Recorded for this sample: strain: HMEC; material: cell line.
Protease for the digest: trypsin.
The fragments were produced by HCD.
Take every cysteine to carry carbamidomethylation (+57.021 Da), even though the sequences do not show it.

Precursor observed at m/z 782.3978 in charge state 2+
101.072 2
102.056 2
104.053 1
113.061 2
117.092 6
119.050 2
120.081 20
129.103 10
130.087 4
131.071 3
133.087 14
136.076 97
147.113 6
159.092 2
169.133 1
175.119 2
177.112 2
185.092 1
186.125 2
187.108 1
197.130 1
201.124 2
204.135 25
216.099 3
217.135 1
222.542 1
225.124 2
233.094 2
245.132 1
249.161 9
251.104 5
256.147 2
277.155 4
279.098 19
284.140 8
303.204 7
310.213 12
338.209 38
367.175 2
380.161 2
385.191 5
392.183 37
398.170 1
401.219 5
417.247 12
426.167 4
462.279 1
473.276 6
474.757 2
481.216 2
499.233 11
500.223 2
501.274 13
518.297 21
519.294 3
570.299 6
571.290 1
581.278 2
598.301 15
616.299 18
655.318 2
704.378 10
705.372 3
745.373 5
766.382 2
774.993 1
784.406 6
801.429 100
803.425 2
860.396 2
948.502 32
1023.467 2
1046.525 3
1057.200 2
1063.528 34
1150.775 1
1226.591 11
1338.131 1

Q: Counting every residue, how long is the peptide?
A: 13 residues long.

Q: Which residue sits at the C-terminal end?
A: Lysine, symbol K.

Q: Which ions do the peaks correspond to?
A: 147.113 is y1 +K, 204.135 is y2 +G, 303.204 is y3 +V, 417.247 is y4 +N, 518.297 is y5 +T, 704.378 is y6 +W, 801.429 is y7 +P, 401.219 is y7++, 948.502 is y8 +F, 474.757 is y8++, 1063.528 is y9 +D, 1226.591 is y10 +Y, 225.124 is b2 +(-17.03)-QL, 338.209 is b3 +L, 501.274 is b4 +Y, 616.299 is b5 +D, 129.103 is y1-H2O, 130.087 is y1-NH3, 186.125 is y2-H2O, 187.108 is y2-NH3, 784.406 is y7-NH3, 197.130 is a2, 310.213 is a3, 473.276 is a4, 216.099 is internal TN, 217.135 is internal FP-CO, 245.132 is internal FP, 249.161 is internal LY-CO, 251.104 is internal YD-CO, 256.147 is internal PW-CO, 277.155 is internal LY, 279.098 is internal YD, 284.140 is internal PW, 385.191 is internal PWT, 392.183 is internal LYD, 426.167 is internal YDF, 499.233 is internal PWTN, 598.301 is internal PWTNV, 101.072 is imm(Q), 120.081 is imm(F), 136.076 is imm(Y), 159.092 is imm(W)

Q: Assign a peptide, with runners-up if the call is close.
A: (-17.03)-QLLYDFPWTNVGK - very high